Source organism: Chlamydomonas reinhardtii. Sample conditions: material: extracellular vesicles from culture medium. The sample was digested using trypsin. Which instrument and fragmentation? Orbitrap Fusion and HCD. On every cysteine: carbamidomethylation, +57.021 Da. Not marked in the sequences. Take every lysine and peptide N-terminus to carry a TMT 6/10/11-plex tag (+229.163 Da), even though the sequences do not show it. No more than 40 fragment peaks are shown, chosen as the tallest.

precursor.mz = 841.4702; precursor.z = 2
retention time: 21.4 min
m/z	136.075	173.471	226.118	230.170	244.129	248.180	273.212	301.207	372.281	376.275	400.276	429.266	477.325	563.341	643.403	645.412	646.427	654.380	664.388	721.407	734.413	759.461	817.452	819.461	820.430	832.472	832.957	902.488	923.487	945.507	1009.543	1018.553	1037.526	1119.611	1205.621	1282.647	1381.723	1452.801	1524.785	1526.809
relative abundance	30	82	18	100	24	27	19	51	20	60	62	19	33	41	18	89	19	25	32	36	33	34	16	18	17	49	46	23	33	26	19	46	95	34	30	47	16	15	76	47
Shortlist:
- AVYTGW(ox)NPATK, probability 90%
Modifications: oxidation on W6
Elemental formula: C72[13C]8H122N16[15N]2O21
Precursor error: +1.0 ppm
Intensity explained: 66%
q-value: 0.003
Measured neutral mass: 1680.926 Da
Peak identities: 136.075 is immonium Y, 230.170 is tag ion, 273.212 is a1, 301.207 is b1, 372.281 is a2, 376.275 is y1, 400.276 is b2, 477.325 is y2, 563.341 is b3, 645.412 is y4, 664.388 is b4, 721.407 is b5, 759.461 is y5, 832.472 is prec-H2O++, 832.957 is prec-NH3++, 923.487 is b6, 1018.553 is y7, 1037.526 is b7, 1119.611 is y8, 1205.621 is b9, 1282.647 is y9, 1381.723 is y10